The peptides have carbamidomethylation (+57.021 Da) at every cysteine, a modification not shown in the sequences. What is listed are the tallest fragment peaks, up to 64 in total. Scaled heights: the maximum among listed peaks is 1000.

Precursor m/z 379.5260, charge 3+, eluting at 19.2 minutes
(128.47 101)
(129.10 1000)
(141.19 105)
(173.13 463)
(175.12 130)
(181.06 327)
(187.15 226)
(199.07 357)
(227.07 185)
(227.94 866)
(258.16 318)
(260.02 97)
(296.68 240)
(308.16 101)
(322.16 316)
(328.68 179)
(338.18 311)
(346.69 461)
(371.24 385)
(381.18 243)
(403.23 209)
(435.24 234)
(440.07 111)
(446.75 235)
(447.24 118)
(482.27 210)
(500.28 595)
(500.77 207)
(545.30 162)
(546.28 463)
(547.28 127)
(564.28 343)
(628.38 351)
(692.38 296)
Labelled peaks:
175.12: y1 +R
322.16: y2 +M[+15.9949]
435.24: y3 +I
564.28: y4 +E
692.38: y5 +K
346.69: y5²⁺
403.23: y6²⁺ +I
446.75: y7²⁺ +S
258.16: y2-CH4SO
371.24: y3-CH4SO
500.28: y4-CH4SO
628.38: y5-CH4SO
338.18: y5-NH3²⁺
227.07: b2-H2O
Proposed peptide: EDSIKEIM[+15.9949]R
ID confidence: near certain, 99%
Calculated mass: 1135.5543 Da
Intensity explained: 43%
Measured neutral mass: 1135.556 Da
Residues whose order the peaks leave open: E1-D2

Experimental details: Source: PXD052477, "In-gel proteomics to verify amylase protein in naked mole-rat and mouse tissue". The study's record names Mus musculus and Heterocephalus glaber. Conditions of this sample: extract: in-gel tryptic digest. The peptides come from proteins digested with trypsin. MS2 spectra: HCD, acquired on Orbitrap Exploris 480.